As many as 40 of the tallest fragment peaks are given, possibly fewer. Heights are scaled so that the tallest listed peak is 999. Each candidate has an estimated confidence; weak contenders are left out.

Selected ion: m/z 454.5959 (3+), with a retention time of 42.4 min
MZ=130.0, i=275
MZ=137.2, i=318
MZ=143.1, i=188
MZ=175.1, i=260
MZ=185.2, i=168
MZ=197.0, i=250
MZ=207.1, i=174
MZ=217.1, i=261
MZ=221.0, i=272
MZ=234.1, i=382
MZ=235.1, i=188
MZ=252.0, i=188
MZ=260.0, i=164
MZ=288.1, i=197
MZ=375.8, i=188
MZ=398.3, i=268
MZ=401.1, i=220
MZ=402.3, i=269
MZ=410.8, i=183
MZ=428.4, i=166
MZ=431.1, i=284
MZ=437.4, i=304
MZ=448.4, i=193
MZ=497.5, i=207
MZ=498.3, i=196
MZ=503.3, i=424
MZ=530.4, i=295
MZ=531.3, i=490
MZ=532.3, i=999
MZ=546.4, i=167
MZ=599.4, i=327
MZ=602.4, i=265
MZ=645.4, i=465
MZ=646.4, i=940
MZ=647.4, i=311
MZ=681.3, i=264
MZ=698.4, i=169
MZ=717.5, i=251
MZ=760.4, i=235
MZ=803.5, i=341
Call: K(+8)PVAGALDVSFNK(+8) (leaning)
Precursor neutral mass: 1360.766 Da
Explained peaks:
532.3 b6
645.4 b7
503.3 y4
234.1 b2
137.2 y1-18
602.4 y5
717.5 y6
760.4 b8

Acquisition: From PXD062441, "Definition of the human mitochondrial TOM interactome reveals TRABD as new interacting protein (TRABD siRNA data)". The material is from Homo sapiens. The sample: strain: HEK293 Flp-In T-REx; material: whole cell lysate; medium: SILAC DMEM high glucose with 10% dialyzed FBS; time: 72 h after siRNA transfection; silac mix: TRABD siRNA versus non-targeting siRNA. Digest: trypsin. Data were collected with HCD fragmentation on Orbitrap Ascend. Fragment masses are of low resolution, good to about 0.5 m/z.